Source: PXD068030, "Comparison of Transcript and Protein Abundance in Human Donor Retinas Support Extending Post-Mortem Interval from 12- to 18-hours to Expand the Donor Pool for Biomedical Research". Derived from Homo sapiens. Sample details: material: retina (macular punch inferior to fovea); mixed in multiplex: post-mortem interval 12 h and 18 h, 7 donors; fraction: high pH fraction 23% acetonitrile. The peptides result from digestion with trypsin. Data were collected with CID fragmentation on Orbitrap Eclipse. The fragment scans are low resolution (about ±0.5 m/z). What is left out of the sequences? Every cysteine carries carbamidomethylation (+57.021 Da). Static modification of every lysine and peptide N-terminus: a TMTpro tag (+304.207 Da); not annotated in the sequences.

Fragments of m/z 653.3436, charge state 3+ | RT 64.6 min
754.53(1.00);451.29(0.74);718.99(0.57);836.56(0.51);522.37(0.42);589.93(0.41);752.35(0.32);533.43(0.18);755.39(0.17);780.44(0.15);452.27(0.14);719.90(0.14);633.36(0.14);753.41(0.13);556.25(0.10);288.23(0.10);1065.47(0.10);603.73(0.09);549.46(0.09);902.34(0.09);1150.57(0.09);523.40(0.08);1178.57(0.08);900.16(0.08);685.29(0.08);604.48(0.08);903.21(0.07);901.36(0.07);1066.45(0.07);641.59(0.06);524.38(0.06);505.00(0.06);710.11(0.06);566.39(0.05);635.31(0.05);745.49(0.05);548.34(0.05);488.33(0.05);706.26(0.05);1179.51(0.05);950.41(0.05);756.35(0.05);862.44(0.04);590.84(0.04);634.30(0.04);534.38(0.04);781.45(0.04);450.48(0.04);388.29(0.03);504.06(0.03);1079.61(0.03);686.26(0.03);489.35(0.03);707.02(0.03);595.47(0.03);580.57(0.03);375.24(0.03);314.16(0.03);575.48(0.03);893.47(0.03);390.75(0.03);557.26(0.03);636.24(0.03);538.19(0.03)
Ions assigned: b10(2+) at 754.53, y1 at 451.29, b9(2+) at 718.99, y2 at 522.37, b7(2+) at 589.93, b3 at 752.35, b6(2+) at 533.43, y4 at 780.44, y1 isotope at 452.27, y3-H2O at 633.36, b3 isotope at 753.41, b6 at 1065.47, y8(2+) at 603.73, a7 at 1150.57, y2 isotope at 523.40, b7 at 1178.57, b6 isotope at 1066.45, y6(2+) at 505.00, b2 at 566.39, b2-H2O at 548.34, b7 isotope at 1179.51, b5 at 950.41, y3-H2O isotope at 634.30, y4 isotope at 781.45, y5 at 893.47, y4(2+) at 390.75, a2 at 538.19
Leading candidate: TCWPTDLEEAK
Estimated probability: 0.99
Other possibilities: none
Elemental formula: C74[13C]14H138N16[15N]4O27S
Precursor error: -1.1 ppm
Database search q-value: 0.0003
Source protein: Exportin-5 (XPO5, Q9HAV4)
Protein positions: 735-745
Protein's organism: Homo sapiens